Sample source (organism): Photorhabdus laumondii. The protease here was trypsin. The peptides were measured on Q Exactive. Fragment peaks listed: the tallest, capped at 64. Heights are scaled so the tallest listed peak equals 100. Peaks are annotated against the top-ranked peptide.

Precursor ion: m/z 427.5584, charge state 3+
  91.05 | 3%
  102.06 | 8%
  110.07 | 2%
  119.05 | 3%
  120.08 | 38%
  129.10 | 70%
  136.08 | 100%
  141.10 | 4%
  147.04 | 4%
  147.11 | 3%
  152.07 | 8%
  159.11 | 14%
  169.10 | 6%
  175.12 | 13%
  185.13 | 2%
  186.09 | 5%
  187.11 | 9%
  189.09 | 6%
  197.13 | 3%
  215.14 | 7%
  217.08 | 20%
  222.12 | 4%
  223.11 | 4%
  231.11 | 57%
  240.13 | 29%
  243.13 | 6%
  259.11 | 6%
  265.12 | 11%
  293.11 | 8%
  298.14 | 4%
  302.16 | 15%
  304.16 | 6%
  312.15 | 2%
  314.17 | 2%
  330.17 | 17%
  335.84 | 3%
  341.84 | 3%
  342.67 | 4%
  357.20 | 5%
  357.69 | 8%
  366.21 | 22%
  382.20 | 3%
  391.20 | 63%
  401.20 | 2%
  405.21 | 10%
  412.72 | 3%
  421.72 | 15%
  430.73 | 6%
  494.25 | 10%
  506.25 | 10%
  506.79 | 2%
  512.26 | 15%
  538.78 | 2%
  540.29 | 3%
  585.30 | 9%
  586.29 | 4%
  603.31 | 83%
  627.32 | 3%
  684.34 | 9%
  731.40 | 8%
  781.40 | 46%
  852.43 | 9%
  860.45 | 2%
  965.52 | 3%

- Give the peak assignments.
  imm(E)	102.06
imm(H)	110.07
a2	159.11
b2-18	169.10
y1	175.12
b2	187.11
b3-18	298.14
y2	304.16
internal-SEL-18	312.15
y5^2	314.17
internal-SEL	330.17
y6^2	342.67
y7-18^2	382.20
y7^2	391.20
internal-SELA	401.20
y10-18^2	538.78
y4	540.29
y5	627.32
y6	684.34
y7	781.40
y8	852.43
y9	965.52

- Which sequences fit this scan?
  VSELAPGSHVER, probability 99%

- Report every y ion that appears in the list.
  y1, y2, y4, y5, y6, y7, y8 and y9.